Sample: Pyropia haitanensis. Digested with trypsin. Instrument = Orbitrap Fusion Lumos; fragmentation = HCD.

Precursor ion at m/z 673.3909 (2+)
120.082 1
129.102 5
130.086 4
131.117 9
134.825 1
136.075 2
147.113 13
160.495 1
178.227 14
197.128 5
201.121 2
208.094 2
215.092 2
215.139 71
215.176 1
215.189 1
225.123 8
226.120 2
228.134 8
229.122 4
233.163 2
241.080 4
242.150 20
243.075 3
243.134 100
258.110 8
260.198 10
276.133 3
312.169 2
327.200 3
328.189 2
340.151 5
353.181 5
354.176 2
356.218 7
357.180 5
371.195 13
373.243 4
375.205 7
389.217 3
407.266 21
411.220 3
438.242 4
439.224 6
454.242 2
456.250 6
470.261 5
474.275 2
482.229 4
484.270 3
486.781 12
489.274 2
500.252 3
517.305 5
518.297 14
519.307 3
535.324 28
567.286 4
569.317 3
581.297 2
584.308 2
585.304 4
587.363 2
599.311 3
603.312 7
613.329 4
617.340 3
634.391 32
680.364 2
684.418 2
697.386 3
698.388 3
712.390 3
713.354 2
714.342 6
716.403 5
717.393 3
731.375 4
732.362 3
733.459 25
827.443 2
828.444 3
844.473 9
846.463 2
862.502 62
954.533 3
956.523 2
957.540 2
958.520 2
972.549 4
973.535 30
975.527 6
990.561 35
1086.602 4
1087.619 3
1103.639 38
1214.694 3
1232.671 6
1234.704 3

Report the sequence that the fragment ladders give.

Precursor m/z 673.3909, charge 2+, neutral mass 1344.767 Da.

The y-ion series, read from the C-terminus, with a start of 19.018 (water plus a proton):
y1 147.113: +128.095 = K
y2 260.198: +113.085 = L/I
y3 407.266: +147.068 = F
y4 535.324: +128.058 = Q
y5 634.391: +99.067 = V
y6 733.459: +99.068 = V
y7 862.502: +129.043 = E
y8 990.561: +128.059 = Q
y9 1103.639: +113.078 = L/I
MH+ - last y ion: 242.14 = a gap consistent with E + L/I, or K + N

b series, read from the N-terminus, beginning at a proton (1.007):
b2 243.134: +242.127 = a gap consistent with E + L/I, or K + N
b3 356.218: +113.084 = L/I
b 712.390: +356.172 = an open gap

Reading, N- to C-terminus: [242.127 Da]LQEVVQFLK (unresolved stretches are given as masses). Mass does not tell L from I, so L stands for either.

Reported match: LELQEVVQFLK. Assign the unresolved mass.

LE weighs 242.127, for the gap of 242.127.
The whole peptide comes to 1344.765 Da, against 1344.767 measured.

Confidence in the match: 99%
Peak identities:
m/z 120.082: F immonium
m/z 129.102: y1-H2O
m/z 130.086: y1-NH3
m/z 147.113: y1
m/z 215.139: a2
m/z 225.123: b2-H2O
m/z 228.134: int. VQ
m/z 242.150: int. LQ
m/z 243.134: b2
m/z 258.110: int. QE
m/z 260.198: y2
m/z 276.133: int. QF
m/z 327.200: int. VVQ
m/z 328.189: int. EVV
m/z 353.181: int. ELQ-H2O
m/z 356.218: b3
m/z 371.195: int. ELQ
m/z 375.205: int. VQF
m/z 389.217: int. QFL
m/z 407.266: y3
m/z 470.261: int. LQEV
m/z 486.781: y8-H2O 2+
m/z 518.297: y4-NH3
m/z 535.324: y4
m/z 634.391: y5
m/z 712.390: b6
m/z 733.459: y6
m/z 862.502: y7
m/z 972.549: y8-H2O
m/z 973.535: y8-NH3
m/z 990.561: y8
m/z 1103.639: y9